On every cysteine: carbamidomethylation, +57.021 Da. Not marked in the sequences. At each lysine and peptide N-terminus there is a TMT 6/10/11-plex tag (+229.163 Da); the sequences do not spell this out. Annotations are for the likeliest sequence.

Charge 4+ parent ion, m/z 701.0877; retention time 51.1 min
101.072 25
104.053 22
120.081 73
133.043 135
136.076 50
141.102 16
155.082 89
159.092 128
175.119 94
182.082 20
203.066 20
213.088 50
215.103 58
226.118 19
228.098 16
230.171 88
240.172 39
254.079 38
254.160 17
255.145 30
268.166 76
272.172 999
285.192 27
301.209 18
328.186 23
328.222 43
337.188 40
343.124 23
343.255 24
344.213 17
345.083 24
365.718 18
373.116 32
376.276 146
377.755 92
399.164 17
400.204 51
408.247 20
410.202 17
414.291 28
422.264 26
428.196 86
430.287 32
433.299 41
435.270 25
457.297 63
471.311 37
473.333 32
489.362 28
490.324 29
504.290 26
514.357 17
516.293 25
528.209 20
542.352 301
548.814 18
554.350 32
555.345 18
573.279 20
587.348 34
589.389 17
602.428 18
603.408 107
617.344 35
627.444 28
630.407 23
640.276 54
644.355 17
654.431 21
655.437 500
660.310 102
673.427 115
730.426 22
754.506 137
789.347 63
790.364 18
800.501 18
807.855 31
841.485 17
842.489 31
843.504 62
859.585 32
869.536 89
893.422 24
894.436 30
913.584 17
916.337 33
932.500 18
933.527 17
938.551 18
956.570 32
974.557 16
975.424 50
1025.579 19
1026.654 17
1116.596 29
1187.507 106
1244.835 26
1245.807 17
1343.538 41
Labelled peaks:
- 175.119: y1 +R
- 272.172: y2 +P
- 573.279: y4 +WD
- 660.310: y5 +S
- 789.347: y6 +E
- 975.424: y7 +W
- 1187.507: y9 +PD
- 807.855: y13++
- 301.209: b1 +A
- 414.291: b2 +L
- 471.311: b3 +G
- 542.352: b4 +A
- 655.437: b5 +L
- 754.506: b6 +V
- 869.536: b7 +D
- 956.570: b8 +S
- 1116.596: b9 +C
- 254.160: y2-H2O
- 255.145: y2-NH3
- 938.551: b8-H2O
- 514.357: a4
- 627.444: a5
- 155.082: internal-PG
- 203.066: internal-DS
- 213.088: internal-PD
- 215.103: internal-VD
- 226.118: internal-APG
- 268.166: internal-PGL
- 328.186: internal-LVD
- 373.116: internal-CPD
- 399.164: internal-PDW
- 428.196: internal-PGLC
- 528.209: internal-PDWE
- 640.276: internal-PGLCPD
- 133.043: Imm-C(cam)
- 159.092: Imm-W
- 230.171: cleaved tag
Best candidate: ALGALVDSCAPGLCPDWESWDPR (confidence 99%)
Chemical formula: C120[13C]4H186N31[15N]O38S2
Calculated monoisotopic mass: 2800.3152 Da
Precursor error: +2.3 ppm
Bonds covered: 17 of 22
Protein's organism: Rattus norvegicus
Precursor neutral mass: 2800.322 Da
Residues the ladder does not order: P11-C14, P15-D16, W20-D21

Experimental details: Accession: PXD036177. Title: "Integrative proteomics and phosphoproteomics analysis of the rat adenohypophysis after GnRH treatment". Organism: Rattus norvegicus. Sample conditions: material: adenohypophysis; multiplexed conditions: negative control and GnRH (gonadorelin) treated. Proteolytic enzyme: trypsin. Fragment spectra were generated by HCD and measured on Q Exactive HF.